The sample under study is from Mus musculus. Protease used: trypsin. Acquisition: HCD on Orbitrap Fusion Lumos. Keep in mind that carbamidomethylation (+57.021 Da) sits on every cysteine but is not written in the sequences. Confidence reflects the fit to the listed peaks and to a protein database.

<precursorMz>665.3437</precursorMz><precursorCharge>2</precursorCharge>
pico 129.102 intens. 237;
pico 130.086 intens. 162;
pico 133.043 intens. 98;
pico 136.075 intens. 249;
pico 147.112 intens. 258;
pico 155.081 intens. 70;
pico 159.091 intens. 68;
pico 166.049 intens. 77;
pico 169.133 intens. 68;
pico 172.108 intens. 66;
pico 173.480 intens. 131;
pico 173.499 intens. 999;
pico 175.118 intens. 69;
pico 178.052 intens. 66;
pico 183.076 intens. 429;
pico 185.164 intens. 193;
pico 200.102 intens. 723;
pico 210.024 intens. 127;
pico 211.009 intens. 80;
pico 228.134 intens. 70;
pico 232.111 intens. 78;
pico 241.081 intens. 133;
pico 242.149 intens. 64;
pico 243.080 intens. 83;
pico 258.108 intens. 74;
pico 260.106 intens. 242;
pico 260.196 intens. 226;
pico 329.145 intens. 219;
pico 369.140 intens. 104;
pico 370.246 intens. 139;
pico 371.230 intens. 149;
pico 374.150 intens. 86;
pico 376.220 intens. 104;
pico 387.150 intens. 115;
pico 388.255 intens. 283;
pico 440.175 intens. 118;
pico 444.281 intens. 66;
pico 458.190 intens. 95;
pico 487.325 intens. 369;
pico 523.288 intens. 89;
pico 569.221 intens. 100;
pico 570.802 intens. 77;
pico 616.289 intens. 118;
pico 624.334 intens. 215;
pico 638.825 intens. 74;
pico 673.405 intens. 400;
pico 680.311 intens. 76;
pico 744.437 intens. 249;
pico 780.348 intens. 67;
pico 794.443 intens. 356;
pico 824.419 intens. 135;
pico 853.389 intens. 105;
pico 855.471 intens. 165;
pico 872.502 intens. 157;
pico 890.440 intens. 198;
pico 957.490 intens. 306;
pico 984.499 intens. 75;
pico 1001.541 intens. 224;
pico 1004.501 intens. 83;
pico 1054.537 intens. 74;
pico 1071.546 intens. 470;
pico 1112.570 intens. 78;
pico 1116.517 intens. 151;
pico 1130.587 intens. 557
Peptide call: AQEEQAWVQLK, 99%
Calculated monoisotopic mass: 1328.6725 Da
Matched intensity: 52%
Source protein: Small ribosomal subunit protein mS26 (Mrps26, Q80ZS3)
Position in protein: 143-153
Organism: Mus musculus
Observed mass: 1328.673 Da
Order taken from the database: A1-Q2
Ions assigned:
mz,ion
200.102,b2
1130.587,y9
183.076,b2-NH3
673.405,y5
487.325,y4
388.255,y3
147.112,y1
744.437,y6
129.102,y1-H2O
260.196,y2
1001.541,y8
329.145,b3
855.471,y7-NH3
130.086,y1-NH3
872.502,y7
371.230,y3-NH3
370.246,y3-H2O
440.175,b4-H2O
387.150,int(QEE)
369.140,int(QEE-H2O)
569.221,b5-NH3
458.190,b4
1112.570,y9-H2O
984.499,y8-NH3
258.108,int(QE)
228.134,int(VQ)
159.091,imm W
172.108,a2
242.149,int(QL)
Probable co-eluting peptide: VCNYGLTFTQK (2+), giving b2 260.106, b3 374.150, y3 376.220, y4 523.288, y5 624.334, y7 794.443, y9 1071.546